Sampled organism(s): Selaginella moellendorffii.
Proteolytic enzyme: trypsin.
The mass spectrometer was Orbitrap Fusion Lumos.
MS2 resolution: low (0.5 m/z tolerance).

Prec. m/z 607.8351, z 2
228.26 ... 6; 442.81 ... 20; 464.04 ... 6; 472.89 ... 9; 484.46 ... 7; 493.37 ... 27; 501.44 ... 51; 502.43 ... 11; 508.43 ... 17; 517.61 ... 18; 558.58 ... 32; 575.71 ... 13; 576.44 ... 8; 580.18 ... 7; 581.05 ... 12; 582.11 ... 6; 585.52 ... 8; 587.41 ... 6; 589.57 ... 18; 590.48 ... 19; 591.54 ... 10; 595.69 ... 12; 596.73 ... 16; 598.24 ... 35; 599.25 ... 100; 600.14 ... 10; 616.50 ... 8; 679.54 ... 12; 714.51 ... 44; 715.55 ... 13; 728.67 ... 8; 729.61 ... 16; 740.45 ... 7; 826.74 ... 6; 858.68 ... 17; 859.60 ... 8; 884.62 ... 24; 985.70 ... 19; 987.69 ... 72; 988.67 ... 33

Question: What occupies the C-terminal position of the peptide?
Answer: That is lysine (K).

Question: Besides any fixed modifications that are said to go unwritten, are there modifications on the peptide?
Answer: No, none.

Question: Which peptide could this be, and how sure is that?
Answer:
1. VKEEIDPSGLK (0.99)

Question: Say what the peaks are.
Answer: {"y5": 501.44, "y6": 616.50, "y7": 729.61, "y8": 858.68, "y9": 987.69, "y10^2": 558.58, "b2": 228.26, "b6": 714.51, "y5-NH3": 484.46, "precursor-H2O^2": 599.25, "y5+i": 502.43, "b6+i": 715.55, "y8+i": 859.60, "y9+i": 988.67}

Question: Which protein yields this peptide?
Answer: Probable N-acetyl-gamma-glutamyl-phosphate reductase, chloroplastic (SELMODRAFT_268455, D8SDJ9), residues 45 to 55.

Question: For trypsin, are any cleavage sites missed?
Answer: missed=1; after K2.

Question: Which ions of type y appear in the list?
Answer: y5, y6, y7, y8, y9 and y10.

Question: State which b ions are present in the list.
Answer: b2 and b6.